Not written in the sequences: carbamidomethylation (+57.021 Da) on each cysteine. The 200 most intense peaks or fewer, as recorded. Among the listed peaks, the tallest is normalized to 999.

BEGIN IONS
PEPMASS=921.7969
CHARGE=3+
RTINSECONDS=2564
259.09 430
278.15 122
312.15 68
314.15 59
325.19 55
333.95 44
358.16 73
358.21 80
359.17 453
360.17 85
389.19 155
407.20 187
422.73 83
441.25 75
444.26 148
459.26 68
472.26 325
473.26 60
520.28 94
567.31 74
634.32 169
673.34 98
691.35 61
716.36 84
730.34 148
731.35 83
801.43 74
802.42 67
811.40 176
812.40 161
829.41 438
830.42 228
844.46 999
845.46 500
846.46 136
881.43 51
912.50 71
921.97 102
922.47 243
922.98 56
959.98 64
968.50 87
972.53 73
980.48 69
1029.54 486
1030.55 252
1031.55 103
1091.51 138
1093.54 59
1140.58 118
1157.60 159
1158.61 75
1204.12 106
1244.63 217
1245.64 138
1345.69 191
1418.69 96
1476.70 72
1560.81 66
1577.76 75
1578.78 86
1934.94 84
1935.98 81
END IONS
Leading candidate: EEVPFNIPFITMTSQGQPLNIEMK 99%
Elemental formula: C124H195N29O38S2 | Calculated mass: 2762.3659 Da | Intensity explained: 76% | Bond coverage: 15 of 23 | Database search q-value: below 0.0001 | Order taken from the database: P4-I7, P8-I10, P18-L19, M23-K24
Marked peaks: 844.46: y7; 845.46: y7 isotope; 1029.54: y9; 359.17: internal PFN; 829.41: b7; 259.09: b2; 472.26: internal PFNI; 1030.55: y9 isotope; 830.42: b7 isotope; 1244.63: y11; 1345.69: y12; 407.20: y3; 811.40: b7-H2O; 634.32: y5; 812.40: b7-H2O isotope; 1157.60: y10; 389.19: y3-H2O; 730.34: y13-NH3++; 1245.64: y11 isotope; 278.15: y2; 1140.58: y10-NH3; 1031.55: y9 2nd isotope; 673.34: y12++; 1418.69: b12; 520.28: y4; 360.17: internal PFN isotope; 1934.94: y17; 422.73: y7++; 358.21: internal IPF; 1577.76: y14; 567.31: internal PLNIE; 358.16: b3; 972.53: y8; 1476.70: y13; 459.26: internal PFIT; 473.26: internal PFNI isotope; 325.19: internal NIP

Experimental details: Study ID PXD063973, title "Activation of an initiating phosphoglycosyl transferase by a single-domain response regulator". Sample: Myxococcus xanthus DK 1622. Conditions of this sample: strain: DK1622 background; material: cells. Proteins were proteolysed with trypsin. The peptide ions were fragmented by HCD; the mass spectrometer was Orbitrap Exploris 480.